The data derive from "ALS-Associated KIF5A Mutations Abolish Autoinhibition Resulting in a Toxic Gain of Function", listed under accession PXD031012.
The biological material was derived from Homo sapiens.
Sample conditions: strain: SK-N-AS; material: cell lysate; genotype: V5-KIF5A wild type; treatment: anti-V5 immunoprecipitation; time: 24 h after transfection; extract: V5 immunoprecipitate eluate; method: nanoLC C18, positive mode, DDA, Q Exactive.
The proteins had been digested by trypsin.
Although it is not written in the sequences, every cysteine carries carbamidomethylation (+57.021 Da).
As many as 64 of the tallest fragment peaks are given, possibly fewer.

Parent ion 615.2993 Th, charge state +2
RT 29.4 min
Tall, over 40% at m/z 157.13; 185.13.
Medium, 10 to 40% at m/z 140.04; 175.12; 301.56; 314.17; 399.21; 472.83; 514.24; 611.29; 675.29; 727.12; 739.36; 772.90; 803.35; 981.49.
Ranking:
- ALELQM[Oxidation]ESHR	almost certain
Mods: oxidation on M6
Cleavages seen: 6 of 9
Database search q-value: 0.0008
Protein: Kinesin heavy chain isoform 5A (KIF5A, Q12840)
Residues whose order the peaks leave open: A1-L2, M6-E7, S8-H9
Peak assignments: 157.13 [a2]; 185.13 [b2]; 314.17 [b3]; 803.35 [y6]; 675.29 [y5]; 611.29 [y5-CH4SO]; 514.24 [y8-H2O++]; 175.12 [y1]; 399.21 [y3]